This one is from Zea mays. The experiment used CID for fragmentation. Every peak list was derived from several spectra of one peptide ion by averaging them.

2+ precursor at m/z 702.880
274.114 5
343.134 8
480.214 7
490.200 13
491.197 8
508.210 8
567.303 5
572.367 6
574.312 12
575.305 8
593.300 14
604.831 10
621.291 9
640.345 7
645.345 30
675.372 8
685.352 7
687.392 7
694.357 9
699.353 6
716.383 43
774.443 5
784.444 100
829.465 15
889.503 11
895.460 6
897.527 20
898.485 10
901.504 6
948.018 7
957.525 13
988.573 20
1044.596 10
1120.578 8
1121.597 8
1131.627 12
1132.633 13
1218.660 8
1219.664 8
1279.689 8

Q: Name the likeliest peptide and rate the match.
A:
1) WSSFIPDLVAAAK: firm, 99%

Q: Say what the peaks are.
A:
- b2, 274.114
- b3-H2O, 343.134
- a4, 480.214
- b4-H2O, 490.200
- b4-H2O isotope, 491.197
- b4, 508.210
- int. PDLVAA, 567.303
- y6, 572.367
- a5, 593.300
- b5, 621.291
- y7, 687.392
- precursor-NH3 2+, 694.357
- y8, 784.444
- y9, 897.527
- y10, 1044.596
- y11, 1131.627
- y11 isotope, 1132.633
- y12, 1218.660
- y12 isotope, 1219.664

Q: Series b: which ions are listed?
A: b2, b4 and b5.

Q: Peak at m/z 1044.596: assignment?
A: At m/z 1044.596 the ion is y10, which denotes the last 10 residues (FIPDLVAAAK), charge 1+.